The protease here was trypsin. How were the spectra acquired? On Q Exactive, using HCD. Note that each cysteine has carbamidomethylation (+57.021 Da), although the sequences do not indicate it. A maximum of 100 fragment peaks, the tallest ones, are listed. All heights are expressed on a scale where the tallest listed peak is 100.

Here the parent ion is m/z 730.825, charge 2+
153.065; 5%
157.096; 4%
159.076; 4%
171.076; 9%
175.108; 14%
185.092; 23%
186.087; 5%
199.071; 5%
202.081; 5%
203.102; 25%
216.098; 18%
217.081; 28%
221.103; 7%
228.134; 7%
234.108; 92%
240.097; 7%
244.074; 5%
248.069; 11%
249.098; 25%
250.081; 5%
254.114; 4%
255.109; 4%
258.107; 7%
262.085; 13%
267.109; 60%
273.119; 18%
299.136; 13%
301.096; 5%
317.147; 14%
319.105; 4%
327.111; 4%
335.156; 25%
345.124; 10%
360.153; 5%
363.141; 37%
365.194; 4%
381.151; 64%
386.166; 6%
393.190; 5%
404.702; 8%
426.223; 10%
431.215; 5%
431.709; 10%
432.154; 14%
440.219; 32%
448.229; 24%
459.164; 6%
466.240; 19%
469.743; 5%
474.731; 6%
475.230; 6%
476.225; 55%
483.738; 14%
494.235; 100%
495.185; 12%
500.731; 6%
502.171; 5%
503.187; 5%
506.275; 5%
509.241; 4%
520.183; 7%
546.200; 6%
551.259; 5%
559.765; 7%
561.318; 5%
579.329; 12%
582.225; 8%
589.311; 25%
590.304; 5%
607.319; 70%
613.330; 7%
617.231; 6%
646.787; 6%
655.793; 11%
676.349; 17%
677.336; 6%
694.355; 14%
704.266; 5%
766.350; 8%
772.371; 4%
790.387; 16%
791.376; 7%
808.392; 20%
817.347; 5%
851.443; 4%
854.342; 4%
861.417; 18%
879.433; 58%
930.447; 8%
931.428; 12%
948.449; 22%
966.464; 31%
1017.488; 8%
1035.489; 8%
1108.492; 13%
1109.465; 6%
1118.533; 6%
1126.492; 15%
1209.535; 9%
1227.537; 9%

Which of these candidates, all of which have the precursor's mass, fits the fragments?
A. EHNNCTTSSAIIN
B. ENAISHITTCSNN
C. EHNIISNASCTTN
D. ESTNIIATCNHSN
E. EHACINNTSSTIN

EHNIISNASCTTN, candidate C. b and y ion matches: 4 for A, 0 for B, 17 for C, 1 for D and 1 for E.

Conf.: 0.99
Peak annotations: 159.076 is int(AS), 175.108 is int(TT-CO), 185.092 is int(TT-H2O), 186.087 is int(NA), 202.081 is int(SN), 203.102 is int(TT), 216.098 is y2-H2O+, 217.081 is y2-NH3+, 228.134 is int(NI), 234.108 is y2+, 244.074 is int(CT-H2O), 248.069 is int(SC), 249.098 is b2-H2O+, 255.109 is int(SNA-H2O), 262.085 is int(CT), 267.109 is b2+, 273.119 is int(SNA), 301.096 is int(ASC-H2O), 317.147 is y3-H2O+, 319.105 is int(ASC), 335.156 is y3+, 360.153 is int(SNAS), 363.141 is b3-H2O+, 365.194 is int(HNI), 381.151 is b3+, 404.702 is b7++, 431.215 is b8-H2O++, 431.709 is b8-NH3++, 440.219 is b8++, 466.240 is a4+, 474.731 is b9-H2O++, 475.230 is b9-H2O++ iso1, 476.225 is b4-H2O+, 483.738 is b9++, 494.235 is b4+, 495.185 is y4+, 582.225 is y5+, 589.311 is b5-H2O+, 607.319 is b5+, 655.793 is b12-H2O++, 676.349 is b6-H2O+, 694.355 is b6+, 790.387 is b7-H2O+, 791.376 is b7-NH3+, 808.392 is b7+, 861.417 is b8-H2O+, 879.433 is b8+, 948.449 is b9-H2O+, 966.464 is b9+, 1108.492 is b10-H2O+, 1109.465 is b10-NH3+, 1126.492 is b10+, 1209.535 is b11-H2O+, 1227.537 is b11+